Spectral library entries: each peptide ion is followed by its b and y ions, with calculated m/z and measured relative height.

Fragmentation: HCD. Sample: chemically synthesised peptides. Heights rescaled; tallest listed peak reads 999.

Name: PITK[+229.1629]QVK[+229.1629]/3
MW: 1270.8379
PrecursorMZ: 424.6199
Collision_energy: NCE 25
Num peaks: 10
211.1441 130 b2+
312.1918 50 b3+
335.2285 140 b4++
376.2757 360 y1+
448.7920 70 b6++
475.3441 110 y2+
480.8340 110 y4++
531.3578 999 y5++
587.8998 190 y6++
603.4027 130 y3+

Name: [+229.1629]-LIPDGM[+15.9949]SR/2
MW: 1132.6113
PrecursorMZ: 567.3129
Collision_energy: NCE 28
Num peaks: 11
175.1190 140 y1+
262.1510 50 y2+
343.2543 440 b1+
456.3383 749 b2+
466.2079 859 y4+
668.4180 999 b4+
678.2875 430 y6+
725.4395 90 b5+
791.3716 150 y7+
872.4749 50 b6+
959.5070 40 b7+

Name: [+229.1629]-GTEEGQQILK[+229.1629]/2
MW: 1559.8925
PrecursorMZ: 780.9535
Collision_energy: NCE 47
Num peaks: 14
287.1917 599 b1+
376.2757 999 y1+
388.2393 500 b2+
489.3598 460 y2+
517.2819 679 b3+
602.4438 150 y3+
646.3245 500 b4+
703.3460 360 b5+
730.5024 60 y4+
831.4046 509 b6+
915.5825 20 y6+
959.4631 400 b7+
1072.5472 60 b8+
1185.6312 10 b9+

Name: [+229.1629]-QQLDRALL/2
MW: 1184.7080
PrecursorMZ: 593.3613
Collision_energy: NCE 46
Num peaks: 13
132.1019 100 y1+
245.1860 80 y2+
358.2288 739 b1+
435.7534 290 b5++
471.2719 40 b6++
472.3242 569 y4+
486.2874 999 b2+
587.3511 110 y5+
599.3714 330 b3+
700.4352 60 y6+
714.3984 739 b4+
828.4938 100 y7+
870.4995 50 b5+

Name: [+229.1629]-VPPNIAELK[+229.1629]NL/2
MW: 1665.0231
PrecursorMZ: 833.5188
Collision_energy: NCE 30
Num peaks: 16
329.2386 629 b1+
426.2914 20 b2+
603.4027 40 y3+
620.8768 30 y9++
669.4031 999 y10++
710.9500 40 b9++
716.4868 30 y4+
750.4711 10 b5+
767.9715 30 b10++
845.5294 30 y5+
916.5665 50 y6+
950.5508 10 b7+
1029.6505 20 y7+
1143.6935 20 y8+
1240.7462 30 y9+
1337.7991 390 y10+